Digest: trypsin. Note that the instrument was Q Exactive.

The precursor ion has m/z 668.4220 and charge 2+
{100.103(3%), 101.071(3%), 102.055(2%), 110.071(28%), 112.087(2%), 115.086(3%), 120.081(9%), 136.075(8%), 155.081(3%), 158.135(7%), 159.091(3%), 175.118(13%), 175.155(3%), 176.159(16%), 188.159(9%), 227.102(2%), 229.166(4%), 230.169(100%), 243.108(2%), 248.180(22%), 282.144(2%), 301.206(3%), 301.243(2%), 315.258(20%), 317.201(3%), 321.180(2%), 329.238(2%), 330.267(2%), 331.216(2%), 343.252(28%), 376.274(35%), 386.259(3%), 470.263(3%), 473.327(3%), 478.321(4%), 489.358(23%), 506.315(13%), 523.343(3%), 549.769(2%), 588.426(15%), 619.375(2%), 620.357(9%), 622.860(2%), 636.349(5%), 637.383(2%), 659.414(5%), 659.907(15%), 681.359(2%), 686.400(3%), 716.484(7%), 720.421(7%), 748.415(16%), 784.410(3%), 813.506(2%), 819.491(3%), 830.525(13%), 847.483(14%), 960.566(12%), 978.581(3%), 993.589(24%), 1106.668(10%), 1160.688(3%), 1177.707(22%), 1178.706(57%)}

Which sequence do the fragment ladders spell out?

The precursor at m/z 668.4220, charge 2+, has a neutral mass of 1334.829 Da.

y fragments, read from the C-terminus, starting with one water and one proton (19.018):
y1 376.274: +357.256 = K(+229.16)
y2 489.358: +113.084 = L/I
y3 588.426: +99.068 = V
y4 716.484: +128.058 = Q
y5 830.525: +114.041 = N
y6 993.589: +163.064 = Y
The whole peptide (MH+) lies 342.25 above the last y ion, matching L/I with the terminal +229.16

b series, read from the N-terminus, beginning at a proton (1.007):
b1 343.252: +342.245 = L/I with the terminal +229.16
b2 506.315: +163.063 = Y
b3 620.357: +114.042 = N
b4 748.415: +128.058 = Q
b5 847.483: +99.068 = V
b6 960.566: +113.083 = L/I
Gap between the last b ion and the whole peptide (MH+, less water): 357.26 = K(+229.16)

Match = (+229.16)-LYNQVLK(+229.16), mass (calc.) = 1334.833 Da. The steps do not tell L from I, so the letters chosen there are not shown by the ladders.

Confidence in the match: 0.99
Assigned peaks: 376.274 = y1; 489.358 = y2; 588.426 = y3; 716.484 = y4; 830.525 = y5; 993.589 = y6; 343.252 = b1; 506.315 = b2; 620.357 = b3; 748.415 = b4; 847.483 = b5; 960.566 = b6; 813.506 = y5-17; 315.258 = a1; 478.321 = a2; 720.421 = a4; 819.491 = a5; 659.414 = precursor-18^2+; 659.907 = precursor-17^2+; 243.108 = int. NQ; 101.071 = Q immonium; 136.075 = Y immonium; 230.169 = tag ion